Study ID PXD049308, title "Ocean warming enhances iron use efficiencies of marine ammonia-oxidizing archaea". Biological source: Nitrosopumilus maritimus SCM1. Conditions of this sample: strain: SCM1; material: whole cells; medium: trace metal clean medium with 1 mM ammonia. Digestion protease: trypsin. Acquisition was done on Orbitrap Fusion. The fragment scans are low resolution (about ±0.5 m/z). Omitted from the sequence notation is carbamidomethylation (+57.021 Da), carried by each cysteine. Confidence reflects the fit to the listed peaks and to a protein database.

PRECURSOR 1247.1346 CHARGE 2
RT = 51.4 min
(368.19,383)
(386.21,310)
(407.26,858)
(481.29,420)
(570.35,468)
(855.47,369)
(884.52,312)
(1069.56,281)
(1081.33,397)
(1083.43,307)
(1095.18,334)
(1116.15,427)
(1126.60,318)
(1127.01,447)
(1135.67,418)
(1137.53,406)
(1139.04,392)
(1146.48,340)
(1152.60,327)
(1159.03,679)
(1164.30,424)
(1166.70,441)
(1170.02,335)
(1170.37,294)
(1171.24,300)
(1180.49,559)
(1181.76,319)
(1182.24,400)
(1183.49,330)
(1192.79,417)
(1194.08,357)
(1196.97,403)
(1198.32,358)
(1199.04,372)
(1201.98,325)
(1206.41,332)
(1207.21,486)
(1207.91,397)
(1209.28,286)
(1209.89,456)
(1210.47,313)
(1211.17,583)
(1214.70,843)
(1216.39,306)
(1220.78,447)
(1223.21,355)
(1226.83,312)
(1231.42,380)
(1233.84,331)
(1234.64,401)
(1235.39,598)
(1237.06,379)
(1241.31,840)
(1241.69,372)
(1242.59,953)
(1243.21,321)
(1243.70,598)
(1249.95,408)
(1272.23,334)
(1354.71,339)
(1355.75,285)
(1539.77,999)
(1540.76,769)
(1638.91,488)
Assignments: 1539.77 y13; 407.26 y3; 1540.76 y13 isotope; 1638.91 y14; 570.35 y4; 481.29 b5-H2O; 368.19 b4-H2O; 1241.69 y10; 855.47 b8; 1354.71 y11; 1126.60 y9; 884.52 y7; 386.21 b4; 1355.75 y11 isotope
First choice: GLQSIINEVGQIDIENAEYPYK - 90%
Molecular formula: C111H173N27O38 | Intensity explained: 24% | Backbone bonds with an ion: 9 of 21 | Taxon: Nitrosopumilus maritimus | Observed mass: 2492.255 Da | Order not shown by the fragments: G1-S4, I5-E8, G10-Q11, I14-E15, N16-E18, P20-K22